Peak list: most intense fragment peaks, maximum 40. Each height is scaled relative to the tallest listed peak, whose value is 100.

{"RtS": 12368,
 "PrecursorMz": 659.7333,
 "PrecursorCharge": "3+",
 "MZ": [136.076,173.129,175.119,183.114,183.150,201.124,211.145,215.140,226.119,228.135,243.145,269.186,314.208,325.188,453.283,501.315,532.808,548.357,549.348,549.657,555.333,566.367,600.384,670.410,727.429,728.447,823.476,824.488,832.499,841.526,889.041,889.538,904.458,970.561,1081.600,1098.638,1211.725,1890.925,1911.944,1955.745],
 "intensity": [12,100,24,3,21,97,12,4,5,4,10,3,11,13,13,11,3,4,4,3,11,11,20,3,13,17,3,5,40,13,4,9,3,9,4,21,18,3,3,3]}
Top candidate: TVIPINKLQELQVNLVR
Confidence in the match: 0.99
Modified residues: none; Matched intensity: 84%; Backbone bonds with an ion: 10 of 16; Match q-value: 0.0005; Measured neutral mass: 1976.178 Da; Residues the ladder does not order: T1-V2, P4-I5, K7-L8, Q9-E10, N14-V16
Ion assignments:
ion	m/z
a2	173.129
y1	175.119
b2-H2O	183.114
internal IP-CO	183.150
b2	201.124
internal IP	211.145
internal IN	228.135
internal NK	243.145
b3	314.208
internal PIN	325.188
internal PINK	453.283
y4	501.315
y14(3+)	555.333
internal PINKL	566.367
y5	600.384
y11(2+)	670.410
y12(2+)	727.429
y6	728.447
y14(2+)	832.499
y7	841.526
y15(2+)	889.041
y9-NH3	1081.600
y9	1098.638

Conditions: Protease for the digest: trypsin. These spectra were measured on Q Exactive.